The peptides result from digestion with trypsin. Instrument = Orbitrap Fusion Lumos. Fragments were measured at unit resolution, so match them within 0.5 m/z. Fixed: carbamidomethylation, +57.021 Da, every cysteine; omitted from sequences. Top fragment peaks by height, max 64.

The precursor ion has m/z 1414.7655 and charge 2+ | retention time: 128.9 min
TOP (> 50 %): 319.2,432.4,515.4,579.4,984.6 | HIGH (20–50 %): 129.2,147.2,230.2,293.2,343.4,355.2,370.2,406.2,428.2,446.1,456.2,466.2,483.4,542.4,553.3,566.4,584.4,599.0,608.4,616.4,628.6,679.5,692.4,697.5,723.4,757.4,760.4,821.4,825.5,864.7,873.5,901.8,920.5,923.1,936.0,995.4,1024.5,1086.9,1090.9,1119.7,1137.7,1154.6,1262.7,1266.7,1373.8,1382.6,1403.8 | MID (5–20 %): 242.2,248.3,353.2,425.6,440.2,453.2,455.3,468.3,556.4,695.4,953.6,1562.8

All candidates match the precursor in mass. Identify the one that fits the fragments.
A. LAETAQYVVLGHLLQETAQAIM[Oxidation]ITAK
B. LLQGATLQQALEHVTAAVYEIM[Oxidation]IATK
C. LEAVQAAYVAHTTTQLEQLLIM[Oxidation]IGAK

Candidate B, LLQGATLQQALEHVTAAVYEIM[Oxidation]IATK. Matched b and y ions stand at 5 for A, 22 for B and 2 for C.

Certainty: very strong, 99%
Fragment matches: y5 (579.4) | y4 (432.4) | y3 (319.2) | y8 (984.6) | b7 (697.5) | b8 (825.5) | b6 (584.4) | y7 (821.4) | b7-H2O (679.5) | y10 (1154.6) | y6 (692.4) | b3 (355.2) | b10 (1024.5) | b13 (1403.8) | b11 (1137.7) | b18^2 (923.1) | b12 (1266.7) | b6-H2O (566.4) | y1 (147.2) | b17^2 (873.5) | b5-NH3 (466.2) | y1-H2O (129.2) | b11-H2O (1119.7) | b5 (483.4) | y2-H2O (230.2) | a5 (455.3) | y2 (248.3) | b9 (953.6) | a6 (556.4) | y14 (1562.8)